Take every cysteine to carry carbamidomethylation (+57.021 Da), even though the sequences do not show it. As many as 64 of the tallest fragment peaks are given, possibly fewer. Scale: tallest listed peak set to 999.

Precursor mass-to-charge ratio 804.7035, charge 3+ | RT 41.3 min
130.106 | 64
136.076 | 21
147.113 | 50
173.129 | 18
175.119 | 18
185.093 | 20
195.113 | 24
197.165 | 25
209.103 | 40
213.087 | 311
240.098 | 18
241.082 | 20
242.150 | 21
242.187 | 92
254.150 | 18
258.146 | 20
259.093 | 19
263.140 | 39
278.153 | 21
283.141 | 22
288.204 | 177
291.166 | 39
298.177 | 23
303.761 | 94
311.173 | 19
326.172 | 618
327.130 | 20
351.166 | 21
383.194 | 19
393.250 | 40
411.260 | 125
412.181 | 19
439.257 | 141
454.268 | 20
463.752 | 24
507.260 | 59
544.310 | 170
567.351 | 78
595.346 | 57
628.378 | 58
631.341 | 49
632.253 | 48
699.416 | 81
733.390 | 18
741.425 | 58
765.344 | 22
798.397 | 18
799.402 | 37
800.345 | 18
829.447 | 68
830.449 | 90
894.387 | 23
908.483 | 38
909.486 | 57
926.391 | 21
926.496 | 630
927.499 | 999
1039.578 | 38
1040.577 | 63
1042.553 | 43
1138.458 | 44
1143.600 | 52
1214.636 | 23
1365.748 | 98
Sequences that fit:
#1 LKEQSIFGDQQDEEEETQMK - probable, 90%
Modified residues: none | Chemical formula: C100H158N26O41S | Monoisotopic mass: 2411.0798 Da | Backbone bonds with an ion: 7 of 19 | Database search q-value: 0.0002 | Source protein: Drebrin (DBN1, A0A9L0SBP6) | Residues: 361-380 | Species: Equus caballus
Annotation:
mz,ion
147.113,y1
278.153,y2
507.260,y4
765.344,y6
894.387,y7
1138.458,y9
242.187,b2
829.447,b7-NH3
Likely interfering peptide: GDKESDPATINAATDLDAPKDLR, 3+, precursor 805.07. Ions: y1 175.119, y2 288.204, y5 628.378, b6 632.253, y6 699.416, b8 800.345, y9 1042.553, y10 1143.600, y11 1214.636

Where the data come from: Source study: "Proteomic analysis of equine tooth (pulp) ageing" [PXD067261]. Origin (species): Equus caballus. The sample: material: dental pulp of cheek tooth; extract: guanidine hydrochloride extract. The digesting enzyme was trypsin. Source instrument: Q Exactive HF.